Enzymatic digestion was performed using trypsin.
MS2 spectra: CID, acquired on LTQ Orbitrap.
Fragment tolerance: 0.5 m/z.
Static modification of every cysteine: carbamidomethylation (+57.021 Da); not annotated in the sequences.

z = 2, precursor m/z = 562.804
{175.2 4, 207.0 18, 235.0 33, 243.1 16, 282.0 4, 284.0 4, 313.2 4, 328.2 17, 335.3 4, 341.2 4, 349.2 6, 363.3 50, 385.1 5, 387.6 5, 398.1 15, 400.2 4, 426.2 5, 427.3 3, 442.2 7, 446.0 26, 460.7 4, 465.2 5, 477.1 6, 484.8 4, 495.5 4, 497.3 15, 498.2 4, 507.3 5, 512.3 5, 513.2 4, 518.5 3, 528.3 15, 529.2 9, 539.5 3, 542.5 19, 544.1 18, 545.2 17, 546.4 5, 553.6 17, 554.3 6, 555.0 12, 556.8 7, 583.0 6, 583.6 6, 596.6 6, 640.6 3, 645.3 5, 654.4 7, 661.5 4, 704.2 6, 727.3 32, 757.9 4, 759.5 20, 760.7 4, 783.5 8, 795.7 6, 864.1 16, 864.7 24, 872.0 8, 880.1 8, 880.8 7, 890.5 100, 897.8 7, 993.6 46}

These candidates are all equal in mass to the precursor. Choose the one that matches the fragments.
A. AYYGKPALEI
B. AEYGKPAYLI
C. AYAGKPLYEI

Answer: A, AYYGKPALEI. Matched ions (b and y): 11 for A, 4 for B and 7 for C.

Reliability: confident, 99%
Peaks accounted for: 542.5 -> y5, 727.3 -> y7, 890.5 -> y8, 446.0 -> y8^2, 235.0 -> b2, 398.1 -> b3, 993.6 -> b9, 497.3 -> b9^2, 243.1 -> y2-H2O, 207.0 -> a2, 553.6 -> parent-H2O^2